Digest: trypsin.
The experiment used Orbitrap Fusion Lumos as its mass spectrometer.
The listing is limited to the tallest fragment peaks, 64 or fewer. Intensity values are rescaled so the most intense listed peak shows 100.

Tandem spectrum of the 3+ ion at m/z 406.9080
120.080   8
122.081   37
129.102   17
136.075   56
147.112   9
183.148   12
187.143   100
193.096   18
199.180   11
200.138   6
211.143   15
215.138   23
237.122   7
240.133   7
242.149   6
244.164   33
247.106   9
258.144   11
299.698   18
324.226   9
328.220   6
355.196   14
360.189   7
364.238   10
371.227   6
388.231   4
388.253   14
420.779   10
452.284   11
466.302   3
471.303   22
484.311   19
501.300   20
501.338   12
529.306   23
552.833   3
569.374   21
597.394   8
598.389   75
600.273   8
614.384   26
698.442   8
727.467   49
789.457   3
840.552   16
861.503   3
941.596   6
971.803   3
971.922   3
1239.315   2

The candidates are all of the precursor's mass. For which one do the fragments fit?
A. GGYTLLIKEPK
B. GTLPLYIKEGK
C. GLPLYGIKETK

Answer: A

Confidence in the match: 0.99
Annotated peaks:
147.112 y1+
244.164 y2+
501.300 y4+
614.384 y5+
727.467 y6+
364.238 y6++
840.552 y7+
420.779 y7++
941.596 y8+
471.303 y8++
552.833 y9++
129.102 y1-H2O+
355.196 y3-H2O+
242.149 y4-H2O++
328.220 int. TLL
371.227 int. IKE
484.311 int. LIKE
136.075 Y immonium